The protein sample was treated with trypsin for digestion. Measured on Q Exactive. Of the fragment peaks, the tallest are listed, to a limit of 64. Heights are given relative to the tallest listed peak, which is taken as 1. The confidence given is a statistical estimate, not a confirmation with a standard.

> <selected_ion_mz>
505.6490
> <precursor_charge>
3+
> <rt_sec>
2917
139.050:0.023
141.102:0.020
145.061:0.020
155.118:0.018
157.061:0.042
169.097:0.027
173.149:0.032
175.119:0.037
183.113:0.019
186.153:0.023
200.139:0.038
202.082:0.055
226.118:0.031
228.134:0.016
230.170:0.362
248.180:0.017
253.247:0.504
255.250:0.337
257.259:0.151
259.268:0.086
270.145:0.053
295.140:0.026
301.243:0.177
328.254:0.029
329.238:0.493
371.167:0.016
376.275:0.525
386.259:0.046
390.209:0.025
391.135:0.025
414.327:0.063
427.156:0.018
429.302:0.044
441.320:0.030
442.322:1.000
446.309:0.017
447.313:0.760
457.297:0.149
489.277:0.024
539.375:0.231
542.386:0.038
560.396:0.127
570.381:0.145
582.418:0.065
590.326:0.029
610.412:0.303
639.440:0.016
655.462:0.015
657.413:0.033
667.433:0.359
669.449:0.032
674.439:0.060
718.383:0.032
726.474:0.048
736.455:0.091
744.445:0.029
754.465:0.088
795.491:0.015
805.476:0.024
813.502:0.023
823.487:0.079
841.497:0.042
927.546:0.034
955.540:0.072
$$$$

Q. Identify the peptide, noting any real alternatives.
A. (+229.16)-VLPAGSSNLAK(+229.16) (99%)

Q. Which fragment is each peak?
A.
| m/z | ion |
|---|---|
| 376.275 | y1 |
| 447.313 | y2 |
| 560.396 | y3 |
| 674.439 | y4 |
| 329.238 | b1 |
| 442.322 | b2 |
| 539.375 | b3 |
| 610.412 | b4 |
| 667.433 | b5 |
| 754.465 | b6 |
| 841.497 | b7 |
| 955.540 | b8 |
| 429.302 | y2-H2O |
| 542.386 | y3-H2O |
| 657.413 | y4-NH3 |
| 744.445 | y5-NH3 |
| 736.455 | b6-H2O |
| 823.487 | b7-H2O |
| 301.243 | a1 |
| 414.327 | a2 |
| 582.418 | a4 |
| 639.440 | a5 |
| 726.474 | a6 |
| 813.502 | a7 |
| 927.546 | a8 |
| 141.102 | internal PA-CO |
| 145.061 | internal GS |
| 169.097 | internal PA |
| 200.139 | internal NL-CO |
| 202.082 | internal SN |
| 226.118 | internal PAG |
| 228.134 | internal NL |
| 230.170 | cleaved tag |